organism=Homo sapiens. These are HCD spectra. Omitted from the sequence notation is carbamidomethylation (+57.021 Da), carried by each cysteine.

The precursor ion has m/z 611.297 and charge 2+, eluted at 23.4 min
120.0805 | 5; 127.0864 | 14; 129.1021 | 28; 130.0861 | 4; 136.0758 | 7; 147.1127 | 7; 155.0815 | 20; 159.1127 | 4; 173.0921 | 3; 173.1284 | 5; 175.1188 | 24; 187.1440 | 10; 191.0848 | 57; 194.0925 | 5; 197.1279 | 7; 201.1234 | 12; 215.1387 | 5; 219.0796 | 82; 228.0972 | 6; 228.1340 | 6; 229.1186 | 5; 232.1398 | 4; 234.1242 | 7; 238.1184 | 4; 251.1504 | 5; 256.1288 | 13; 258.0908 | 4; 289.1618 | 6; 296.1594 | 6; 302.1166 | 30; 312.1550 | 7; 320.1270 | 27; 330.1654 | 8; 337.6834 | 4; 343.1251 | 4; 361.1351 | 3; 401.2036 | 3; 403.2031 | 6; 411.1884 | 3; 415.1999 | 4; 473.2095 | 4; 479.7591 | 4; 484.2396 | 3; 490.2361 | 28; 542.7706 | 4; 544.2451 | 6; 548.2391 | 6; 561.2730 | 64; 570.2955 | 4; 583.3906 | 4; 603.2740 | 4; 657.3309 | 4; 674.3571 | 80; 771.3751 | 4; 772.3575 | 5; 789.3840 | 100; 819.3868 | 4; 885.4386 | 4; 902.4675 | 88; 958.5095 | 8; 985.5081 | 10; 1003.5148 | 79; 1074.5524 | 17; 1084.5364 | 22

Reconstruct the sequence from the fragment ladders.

Precursor at m/z 611.297 and 2+, hence neutral mass 1220.579 Da.

y ions read from the C-terminal end; the starting point is water plus a proton (19.018):
y1 175.1188: +156.1010 = R
y2 289.1618: +114.0430 = N
y3 403.2031: +114.0413 = N
y4 490.2361: +87.0330 = S
y5 561.2730: +71.0369 = A
y6 674.3571: +113.0841 = L/I
y7 789.3840: +115.0269 = D
y8 902.4675: +113.0835 = L/I
y9 1003.5148: +101.0473 = T
y10 1074.5524: +71.0376 = A
How far from the last y ion to MH+? 147.03 = M(+15.99)

b series, read from the N-terminus, beginning at a proton (1.007):
b2 219.0796: +218.0723 = a gap, perhaps A + M(+15.99), or M + S
b3 320.1270: +101.0474 = T
b5 548.2391: +228.1121 = a gap, perhaps D + L/I, or E + V, or M + P
b ion 819.3868: +271.1477 = a gap, perhaps D + R
Gap from the last b ion to MH+ - H2O: 384.19 = a gap, not read here

Peptide match M(ox)ATLDIASNNR; calc. mass 1220.582 Da. Caveat: nothing in these steps tells L from I.

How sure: 99%
Labelled peaks:
* 175.1188 = y1
* 289.1618 = y2
* 403.2031 = y3
* 490.2361 = y4
* 561.2730 = y5
* 674.3571 = y6
* 337.6834 = y6++
* 789.3840 = y7
* 902.4675 = y8
* 1003.5148 = y9
* 1074.5524 = y10
* 219.0796 = b2
* 320.1270 = b3
* 548.2391 = b5
* 819.3868 = b8
* 473.2095 = y4-NH3
* 544.2451 = y5-NH3
* 657.3309 = y6-NH3
* 771.3751 = y7-H2O
* 772.3575 = y7-NH3
* 885.4386 = y8-NH3
* 985.5081 = y9-H2O
* 155.0815 = b2-CH4SO
* 256.1288 = b3-CH4SO
* 302.1166 = b3-H2O
* 415.1999 = b4-H2O
* 484.2396 = b5-CH4SO
* 191.0848 = a2
* 173.0921 = int. AT
* 187.1440 = int. TL-CO
* 197.1279 = int. TL-H2O
* 201.1234 = int. LD-CO
* 215.1387 = int. TL
* 229.1186 = int. LD
* 312.1550 = int. TLD-H2O
* 330.1654 = int. TLD
* 401.2036 = int. ATLD